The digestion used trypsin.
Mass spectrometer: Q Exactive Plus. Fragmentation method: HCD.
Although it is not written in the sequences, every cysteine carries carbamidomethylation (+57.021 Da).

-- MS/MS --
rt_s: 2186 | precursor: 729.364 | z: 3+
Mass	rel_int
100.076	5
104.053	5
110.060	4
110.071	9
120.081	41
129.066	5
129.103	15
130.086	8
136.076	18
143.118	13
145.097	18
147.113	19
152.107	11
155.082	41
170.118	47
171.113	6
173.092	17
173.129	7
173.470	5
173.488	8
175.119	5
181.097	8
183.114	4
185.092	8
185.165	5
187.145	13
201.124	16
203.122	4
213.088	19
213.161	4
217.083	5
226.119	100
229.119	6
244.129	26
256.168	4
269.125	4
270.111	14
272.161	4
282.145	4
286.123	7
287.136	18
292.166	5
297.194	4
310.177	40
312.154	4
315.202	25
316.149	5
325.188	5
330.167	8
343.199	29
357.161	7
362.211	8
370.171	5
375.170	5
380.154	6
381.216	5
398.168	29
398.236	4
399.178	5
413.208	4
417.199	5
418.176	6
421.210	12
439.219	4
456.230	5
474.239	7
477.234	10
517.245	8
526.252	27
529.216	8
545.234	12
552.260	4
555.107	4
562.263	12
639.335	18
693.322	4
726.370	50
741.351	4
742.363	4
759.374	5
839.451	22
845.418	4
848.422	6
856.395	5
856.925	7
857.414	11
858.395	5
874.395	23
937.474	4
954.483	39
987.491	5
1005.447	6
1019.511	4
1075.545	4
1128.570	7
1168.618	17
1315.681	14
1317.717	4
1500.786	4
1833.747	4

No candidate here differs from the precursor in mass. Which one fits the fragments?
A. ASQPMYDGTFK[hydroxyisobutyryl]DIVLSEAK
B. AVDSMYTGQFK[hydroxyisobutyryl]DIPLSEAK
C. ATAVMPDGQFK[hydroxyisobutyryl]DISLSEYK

Best fit: C
b and y ions matched in the spectrum: 2 for A, 2 for B and 15 for C.

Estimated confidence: very likely
Assigned peaks: 147.113 = y1 | 310.177 = y2 | 439.219 = y3 | 526.252 = y4 | 639.335 = y5 | 726.370 = y6 | 839.451 = y7 | 954.483 = y8 | 1168.618 = y9 | 1315.681 = y10 | 856.925 = y14 2+ | 173.092 = b2 | 244.129 = b3 | 343.199 = b4 | 474.239 = b5 | 129.103 = y1-H2O | 130.086 = y1-NH3 | 292.166 = y2-H2O | 421.210 = y3-H2O | 155.082 = b2-H2O | 226.119 = b3-H2O | 325.188 = b4-H2O | 456.230 = b5-H2O | 145.097 = a2 | 315.202 = a4 | 143.118 = int AV-CO | 171.113 = int AV | 173.129 = int IS-CO | 183.114 = int IS-H2O | 185.092 = int PD-CO | 201.124 = int IS | 213.088 = int PD | 217.083 = int SE | 229.119 = int DI | 270.111 = int PDG | 272.161 = int TAV | 316.149 = int DIS | 330.167 = int K[hydroxyisobutyryl]D | 362.211 = int FK[hydroxyisobutyryl] | 398.168 = int PDGQ | 417.199 = int SLSE | 477.234 = int FK[hydroxyisobutyryl]D | 545.234 = int PDGQF | 759.374 = int PDGQFK[hydroxyisobutyryl] | 104.053 = M immonium | 120.081 = F immonium | 136.076 = Y immonium